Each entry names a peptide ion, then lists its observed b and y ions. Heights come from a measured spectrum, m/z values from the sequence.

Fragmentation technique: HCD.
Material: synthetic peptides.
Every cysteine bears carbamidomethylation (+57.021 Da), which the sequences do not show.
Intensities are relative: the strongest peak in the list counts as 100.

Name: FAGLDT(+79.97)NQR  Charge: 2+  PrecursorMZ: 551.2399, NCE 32
-----
883.367[100] (y7)
219.113[73] (b2)
276.134[49] (b3)
713.261[39] (y5)
175.119[35] (y1)
417.220[34] (y3)
954.404[31] (y8)
826.345[16] (y6)
413.676[13] (y6++)
442.187[9] (y7++)
303.178[7] (y2)
-----

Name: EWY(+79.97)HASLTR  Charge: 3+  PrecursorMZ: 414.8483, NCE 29
-----
464.208[100] (y7++)
547.320[46] (y5)
476.283[45] (y4)
276.167[38] (y2)
389.251[28] (y3)
175.119[26] (y1)
342.693[24] (y6++)
557.247[11] (y8++)
684.379[7] (y6)
-----

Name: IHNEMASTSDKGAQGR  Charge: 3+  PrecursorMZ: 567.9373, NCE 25
-----
726.331[100] (y14++)
251.150[32] (b2)
669.309[10] (y13++)
488.258[7] (y5)
604.788[5] (y12++)
308.680[4] (y6++)
365.193[2] (b3)
794.860[2] (y15++)
409.709[1] (y8++)
494.236[1] (b4)
503.749[1] (y10++)
539.268[1] (y11++)
696.313[1] (b6)
731.379[1] (y7)
1086.452[1] (b10)
-----

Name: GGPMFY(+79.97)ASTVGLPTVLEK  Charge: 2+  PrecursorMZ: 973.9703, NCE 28
-----
686.408[100] (y6)
856.514[85] (y8)
1214.699[40] (y12)
1143.662[35] (y11)
1457.729[31] (y13)
389.239[27] (y3)
1056.630[25] (y10)
733.242[23] (b6)
955.582[23] (y9)
1604.797[22] (y14)
212.103[20] (b3)
490.212[16] (b5)
804.279[14] (b7)
916.949[13] (y16++)
343.143[9] (b4)
799.492[9] (y7)
276.155[5] (y2)
488.308[5] (y4)
1261.532[5] (b12)
147.113[4] (y1)
802.902[3] (y14++)
891.311[3] (b8)
-----

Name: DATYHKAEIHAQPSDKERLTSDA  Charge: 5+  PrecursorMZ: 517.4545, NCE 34
-----
187.071[100] (b2)
205.082[73] (y2)
609.802[57] (y11++)
288.119[23] (b3)
683.331[23] (b12++)
619.302[20] (b11++)
517.759[17] (y9++)
583.783[17] (b10++)
711.694[17] (y19+++)
473.235[13] (y13+++)
518.922[13] (y14+++)
598.292[13] (b16+++)
666.008[13] (y18+++)
791.389[13] (y7)
292.114[10] (y3)
460.246[10] (y8++)
556.616[10] (y15+++)
561.275[10] (y10++)
623.310[10] (y17+++)
662.347[10] (y6)
709.350[10] (y13++)
455.890[7] (b12+++)
764.717[7] (b20+++)
777.879[7] (y14++)
793.728[7] (b21+++)
916.416[7] (b8)
1218.596[7] (y11)
515.254[3] (b9++)
588.241[3] (b5)
673.831[3] (y12++)
693.340[3] (b18+++)
934.461[3] (y17++)
1034.511[3] (y9)
-----